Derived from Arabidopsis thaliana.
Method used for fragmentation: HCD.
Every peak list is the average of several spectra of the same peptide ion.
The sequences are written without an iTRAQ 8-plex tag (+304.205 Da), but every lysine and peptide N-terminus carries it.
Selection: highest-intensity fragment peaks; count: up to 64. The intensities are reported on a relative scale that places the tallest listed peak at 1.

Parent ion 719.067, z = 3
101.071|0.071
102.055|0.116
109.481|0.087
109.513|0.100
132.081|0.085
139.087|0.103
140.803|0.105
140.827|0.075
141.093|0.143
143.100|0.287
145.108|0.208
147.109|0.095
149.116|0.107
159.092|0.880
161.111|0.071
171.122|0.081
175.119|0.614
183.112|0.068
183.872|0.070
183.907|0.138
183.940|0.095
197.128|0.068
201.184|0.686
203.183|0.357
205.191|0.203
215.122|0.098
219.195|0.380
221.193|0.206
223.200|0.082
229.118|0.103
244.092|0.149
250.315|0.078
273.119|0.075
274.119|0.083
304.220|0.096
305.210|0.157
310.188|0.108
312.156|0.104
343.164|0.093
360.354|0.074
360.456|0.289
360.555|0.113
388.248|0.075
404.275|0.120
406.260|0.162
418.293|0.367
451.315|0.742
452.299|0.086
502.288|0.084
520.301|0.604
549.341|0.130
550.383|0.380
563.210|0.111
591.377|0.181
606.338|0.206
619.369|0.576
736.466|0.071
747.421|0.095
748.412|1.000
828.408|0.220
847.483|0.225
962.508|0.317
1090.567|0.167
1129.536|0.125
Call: TNVEVDQIESWVK, probability 99%
PTMs: only the fixed ones
Chemical formula: C82[13C]14H155N23[15N]2O30
Species: Arabidopsis thaliana
Stretches of unproven order: I8-S10
Marked peaks: y1 +K (451.315); y2 +V (550.383); y3 +W (736.466); b1 +T (406.260); b2 +N (520.301); b3 +V (619.369); b4 +E (748.412); b5 +V (847.483); b6 +D (962.508); b7 +Q (1090.567); b2-H2O (502.288); a3 (591.377); internal VE (229.118); internal DQ (244.092); internal SW (274.119); internal NVE (343.164); immonium Q (101.071); immonium E (102.055); immonium W (159.092); whole tag (305.210)